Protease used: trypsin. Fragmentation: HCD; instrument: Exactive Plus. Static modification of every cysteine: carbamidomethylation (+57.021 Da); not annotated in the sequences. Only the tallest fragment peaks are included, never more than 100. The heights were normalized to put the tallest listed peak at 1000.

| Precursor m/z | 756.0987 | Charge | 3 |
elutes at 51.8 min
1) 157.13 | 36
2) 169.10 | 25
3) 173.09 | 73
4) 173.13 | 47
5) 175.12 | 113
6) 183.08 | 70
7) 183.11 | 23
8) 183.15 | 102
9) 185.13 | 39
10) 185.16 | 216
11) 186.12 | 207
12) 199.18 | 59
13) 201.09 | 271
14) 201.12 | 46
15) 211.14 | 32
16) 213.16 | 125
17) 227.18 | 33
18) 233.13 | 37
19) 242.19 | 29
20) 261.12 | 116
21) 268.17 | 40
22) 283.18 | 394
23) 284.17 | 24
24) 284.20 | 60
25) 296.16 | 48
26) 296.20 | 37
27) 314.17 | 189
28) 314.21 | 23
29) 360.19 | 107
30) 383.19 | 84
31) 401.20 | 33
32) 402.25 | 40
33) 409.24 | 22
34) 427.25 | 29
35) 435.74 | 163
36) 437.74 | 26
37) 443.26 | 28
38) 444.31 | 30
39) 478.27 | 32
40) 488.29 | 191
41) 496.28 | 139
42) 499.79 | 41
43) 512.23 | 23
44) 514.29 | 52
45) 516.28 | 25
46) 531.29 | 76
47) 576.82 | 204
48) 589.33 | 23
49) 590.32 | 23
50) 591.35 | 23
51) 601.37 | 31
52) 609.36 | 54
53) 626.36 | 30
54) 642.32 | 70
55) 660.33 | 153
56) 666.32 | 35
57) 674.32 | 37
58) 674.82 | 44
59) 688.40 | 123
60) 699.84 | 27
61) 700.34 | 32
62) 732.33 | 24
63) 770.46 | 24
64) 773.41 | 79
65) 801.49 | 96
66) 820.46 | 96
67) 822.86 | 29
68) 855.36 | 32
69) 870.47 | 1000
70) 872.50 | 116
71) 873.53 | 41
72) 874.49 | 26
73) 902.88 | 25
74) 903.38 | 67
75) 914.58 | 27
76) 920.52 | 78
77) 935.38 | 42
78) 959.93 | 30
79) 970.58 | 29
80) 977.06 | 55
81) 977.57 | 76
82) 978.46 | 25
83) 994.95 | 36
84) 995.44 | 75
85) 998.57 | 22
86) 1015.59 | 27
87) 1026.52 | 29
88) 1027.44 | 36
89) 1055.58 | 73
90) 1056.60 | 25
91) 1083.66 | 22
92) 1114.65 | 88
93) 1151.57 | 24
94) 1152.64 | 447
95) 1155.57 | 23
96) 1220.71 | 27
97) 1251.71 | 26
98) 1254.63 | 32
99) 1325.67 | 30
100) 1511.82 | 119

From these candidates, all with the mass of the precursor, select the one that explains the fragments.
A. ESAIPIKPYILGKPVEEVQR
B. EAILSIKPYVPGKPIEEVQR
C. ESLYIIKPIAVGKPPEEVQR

B (EAILSIKPYVPGKPIEEVQR).

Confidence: 0.99
Peak annotations: {"175.12": "y1 +R", "402.25": "y3 +VQ", "531.29": "y4 +E", "660.33": "y5 +E", "773.41": "y6 +I", "870.47": "y7 +P", "435.74": "y7²⁺", "499.79": "y8²⁺ +K", "1055.58": "y9 +G", "1152.64": "y10 +P", "576.82": "y10²⁺", "1251.71": "y11 +V", "626.36": "y11²⁺", "1511.82": "y13 +PY", "820.46": "y14²⁺ +K", "920.52": "y16²⁺ +SI", "977.06": "y17²⁺ +L", "201.09": "b2 +EA", "314.17": "b3 +I", "427.25": "b4 +L", "514.29": "b5 +S", "1015.59": "b9", "1114.65": "b10 +V", "642.32": "y5-H2O", "183.08": "b2-H2O", "296.16": "b3-H2O", "496.28": "b5-H2O", "609.36": "b6-H2O", "173.09": "a2", "157.13": "int AI-CO", "173.13": "int LS-CO", "183.11": "int LS-H2O", "183.15": "int PI-CO", "185.13": "int AI", "186.12": "int GK", "199.18": "int IL-CO", "201.12": "int LS", "211.14": "int PI", "227.18": "int IL", "233.13": "int PY-CO", "242.19": "int IK", "261.12": "int PY", "283.18": "int PGK", "296.20": "int ILS-H2O", "314.21": "int ILS", "360.19": "int PYV", "488.29": "int KPYV", "977.57": "y17²⁺ isotope"}